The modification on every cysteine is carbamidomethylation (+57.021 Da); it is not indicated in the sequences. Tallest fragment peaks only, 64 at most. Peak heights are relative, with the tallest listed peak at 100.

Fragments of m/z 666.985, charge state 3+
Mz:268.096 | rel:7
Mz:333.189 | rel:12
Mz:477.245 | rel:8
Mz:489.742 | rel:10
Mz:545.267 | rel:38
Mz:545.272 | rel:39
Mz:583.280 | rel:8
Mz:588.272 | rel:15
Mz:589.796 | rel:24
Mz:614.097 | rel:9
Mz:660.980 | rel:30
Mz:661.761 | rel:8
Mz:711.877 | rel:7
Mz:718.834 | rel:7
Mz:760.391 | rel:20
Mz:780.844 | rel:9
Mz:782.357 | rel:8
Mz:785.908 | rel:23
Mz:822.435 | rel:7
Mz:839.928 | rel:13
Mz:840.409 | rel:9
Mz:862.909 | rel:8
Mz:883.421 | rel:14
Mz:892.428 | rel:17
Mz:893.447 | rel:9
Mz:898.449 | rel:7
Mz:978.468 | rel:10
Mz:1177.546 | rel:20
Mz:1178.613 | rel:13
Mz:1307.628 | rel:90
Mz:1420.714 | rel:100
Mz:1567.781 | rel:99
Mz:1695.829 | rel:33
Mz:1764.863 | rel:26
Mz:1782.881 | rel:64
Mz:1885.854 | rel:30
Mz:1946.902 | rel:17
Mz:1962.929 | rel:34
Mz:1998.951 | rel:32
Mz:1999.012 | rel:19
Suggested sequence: DTSQFLESLSMSKPN[+0.9840]TGR, probability 98%
Molecular formula: C83H135N23O32S | Theoretical neutral mass: 1997.9364 Da | Explained intensity: 64% | Cleavages seen: 10 of 17 | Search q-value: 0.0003 | Source protein: Baseplate (A0A6M4B767) | Position in protein: 104-121 | Neutral mass: 1997.933 Da
Fragment assignments: 333.19 is y_3, 489.74 is y_9^2, 545.27 is y_5, 589.80 is y_11^2, 660.98 is precursor-H2O^3, 718.83 is b_13-H2O^2, 760.39 is y_7, 883.42 is y_16-NH3^2, 978.47 is y_9, 1307.63 is y_12, 1420.71 is y_13, 1567.78 is y_14, 1695.83 is y_15, 1764.86 is y_16-H2O, 1782.88 is y_16, 1998.95 is precursor

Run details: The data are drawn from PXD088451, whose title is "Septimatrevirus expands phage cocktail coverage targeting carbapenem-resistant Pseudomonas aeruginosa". The digest was prepared with trypsin. The peptides were measured on timsTOF HT.